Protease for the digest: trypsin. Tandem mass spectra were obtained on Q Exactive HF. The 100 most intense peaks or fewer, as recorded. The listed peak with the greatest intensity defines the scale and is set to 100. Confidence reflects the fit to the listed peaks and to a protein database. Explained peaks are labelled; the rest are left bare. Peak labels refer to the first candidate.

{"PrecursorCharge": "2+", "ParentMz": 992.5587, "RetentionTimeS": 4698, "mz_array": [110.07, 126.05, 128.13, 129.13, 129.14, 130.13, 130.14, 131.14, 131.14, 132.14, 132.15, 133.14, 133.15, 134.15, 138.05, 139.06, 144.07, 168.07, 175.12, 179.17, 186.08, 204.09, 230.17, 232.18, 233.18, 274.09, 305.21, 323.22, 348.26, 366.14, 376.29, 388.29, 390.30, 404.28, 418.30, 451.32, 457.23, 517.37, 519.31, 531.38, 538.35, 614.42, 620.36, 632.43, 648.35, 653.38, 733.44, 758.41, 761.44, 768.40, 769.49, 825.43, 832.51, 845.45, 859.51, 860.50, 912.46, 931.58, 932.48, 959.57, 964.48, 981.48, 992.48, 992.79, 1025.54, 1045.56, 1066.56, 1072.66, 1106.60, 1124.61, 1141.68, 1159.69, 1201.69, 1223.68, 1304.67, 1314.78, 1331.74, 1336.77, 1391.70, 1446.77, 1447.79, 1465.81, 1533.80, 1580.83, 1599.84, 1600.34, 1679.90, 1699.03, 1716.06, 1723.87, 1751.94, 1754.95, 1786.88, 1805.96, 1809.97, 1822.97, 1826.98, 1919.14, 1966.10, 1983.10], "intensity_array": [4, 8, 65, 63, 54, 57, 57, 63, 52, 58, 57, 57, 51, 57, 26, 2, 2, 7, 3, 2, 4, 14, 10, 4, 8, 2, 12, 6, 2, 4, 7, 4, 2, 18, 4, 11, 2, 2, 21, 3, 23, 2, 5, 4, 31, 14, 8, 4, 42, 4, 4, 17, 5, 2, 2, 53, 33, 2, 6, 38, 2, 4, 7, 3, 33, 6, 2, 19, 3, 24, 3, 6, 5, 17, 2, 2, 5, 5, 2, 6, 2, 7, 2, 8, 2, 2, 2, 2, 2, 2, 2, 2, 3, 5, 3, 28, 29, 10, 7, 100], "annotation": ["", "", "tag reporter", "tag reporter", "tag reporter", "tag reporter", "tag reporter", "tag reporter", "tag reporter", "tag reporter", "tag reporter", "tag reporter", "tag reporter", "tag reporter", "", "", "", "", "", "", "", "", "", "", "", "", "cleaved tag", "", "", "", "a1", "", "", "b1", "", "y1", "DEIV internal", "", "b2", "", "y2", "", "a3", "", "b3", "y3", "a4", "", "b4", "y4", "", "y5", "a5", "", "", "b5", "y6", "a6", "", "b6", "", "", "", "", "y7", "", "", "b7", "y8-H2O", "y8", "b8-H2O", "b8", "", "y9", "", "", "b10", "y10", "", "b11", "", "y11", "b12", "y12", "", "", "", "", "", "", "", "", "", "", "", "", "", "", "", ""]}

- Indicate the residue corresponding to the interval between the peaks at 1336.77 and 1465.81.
  Between the peaks lies a gap of 129.04, matching glutamate (E), for which the residue mass is 129.04.

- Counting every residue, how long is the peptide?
  It has 13 residues.

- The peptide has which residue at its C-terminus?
  K (lysine).

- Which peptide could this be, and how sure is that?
  [TMTpro]-VDEIVVLSGDN[Deamidated]SK[TMTpro]
Reliability: 99%

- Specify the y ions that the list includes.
  y1, y2, y3, y4, y5, y6, y7, y8, y9, y10, y11 and y12.

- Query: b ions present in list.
  b1, b2, b3, b4, b5, b6, b7, b8, b10, b11 and b12.

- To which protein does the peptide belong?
  Flotillin-2 (Flot2, Q9Z2S9), residues 378 to 390.

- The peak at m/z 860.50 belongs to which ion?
  Identity of m/z 860.50: b5 - the first 5 residues (VDEIV), charge 1+.